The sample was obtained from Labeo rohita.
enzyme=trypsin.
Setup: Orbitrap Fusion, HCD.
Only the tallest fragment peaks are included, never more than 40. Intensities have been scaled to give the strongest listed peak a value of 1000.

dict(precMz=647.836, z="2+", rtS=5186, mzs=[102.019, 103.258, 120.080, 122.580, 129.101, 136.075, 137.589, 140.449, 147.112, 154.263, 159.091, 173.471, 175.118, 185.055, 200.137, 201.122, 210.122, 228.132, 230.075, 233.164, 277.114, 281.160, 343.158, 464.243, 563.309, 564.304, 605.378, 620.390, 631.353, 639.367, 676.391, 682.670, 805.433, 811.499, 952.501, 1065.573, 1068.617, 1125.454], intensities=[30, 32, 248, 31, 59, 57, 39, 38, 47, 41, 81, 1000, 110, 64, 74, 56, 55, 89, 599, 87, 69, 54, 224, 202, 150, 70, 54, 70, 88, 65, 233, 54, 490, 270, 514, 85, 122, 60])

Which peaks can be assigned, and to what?
y1+ at 175.118, y4+ at 464.243, y5+ at 563.309, y6+ at 676.391, y7+ at 805.433, y8+ at 952.501, b2+ at 230.075, b3+ at 343.158, internal NL-CO at 200.137, internal VT at 201.122, internal NL at 228.132, internal FE at 277.114, immonium F at 120.080

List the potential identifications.
- DNLFELVTTSR	almost certain

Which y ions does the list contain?
y1, y4, y5, y6, y7 and y8.